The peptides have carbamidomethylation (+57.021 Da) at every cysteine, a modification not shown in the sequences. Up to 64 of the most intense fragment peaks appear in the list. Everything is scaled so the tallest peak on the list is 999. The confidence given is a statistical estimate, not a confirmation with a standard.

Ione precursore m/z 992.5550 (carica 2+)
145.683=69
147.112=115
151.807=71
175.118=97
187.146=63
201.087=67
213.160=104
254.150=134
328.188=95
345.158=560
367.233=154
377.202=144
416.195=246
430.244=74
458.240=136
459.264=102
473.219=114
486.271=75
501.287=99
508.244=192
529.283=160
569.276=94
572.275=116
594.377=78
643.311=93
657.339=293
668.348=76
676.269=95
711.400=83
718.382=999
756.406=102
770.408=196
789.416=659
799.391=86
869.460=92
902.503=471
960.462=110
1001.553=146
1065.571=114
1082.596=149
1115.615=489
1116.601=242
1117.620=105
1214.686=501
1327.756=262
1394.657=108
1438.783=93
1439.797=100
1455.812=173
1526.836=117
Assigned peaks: 147.112: y1, 213.160: LV internal, 345.158: b3, 377.202: y3, 416.195: ACLA internal, 430.244: a4, 458.240: b4, 473.219: CLAQ internal, 501.287: y9++, 508.244: y4, 529.283: b5, 572.275: PIMTE internal, 657.339: b6, 718.382: y6, 770.408: b7, 789.416: y7, 902.503: y8, 1001.553: y9, 1065.571: b10-NH3, 1082.596: b10, 1115.615: y10, 1214.686: y11, 1327.756: y12, 1438.783: y13-NH3, 1439.797: y13-NH3 13C, 1455.812: y13, 1526.836: y14
Interpretation: IACLAQLVNVIAPIMTEK [0.99]
Mods: only the fixed ones; Error: +2.9 ppm; Explained intensity: 75%; Cleavages seen: 13 of 17; Protein: non-reducing end alpha-L-arabinofuranosidase (BATR1942_12120, A0ABN3ZCB6); Residues: 344-361; Neutral mass: 1983.095 Da; Order not shown by the fragments: I1-C3, P13-I14, T16-E17

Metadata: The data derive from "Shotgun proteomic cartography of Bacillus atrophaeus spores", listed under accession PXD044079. Sample from Bacillus atrophaeus ATCC 9372. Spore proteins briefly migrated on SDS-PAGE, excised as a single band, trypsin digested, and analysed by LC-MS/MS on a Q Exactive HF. Conditions of this sample: strain: ATCC 9372; material: spores; extract: SDS-PAGE single band, trypsin digest. The peptides result from digestion with trypsin. Mass spectrometer used: Q Exactive HF.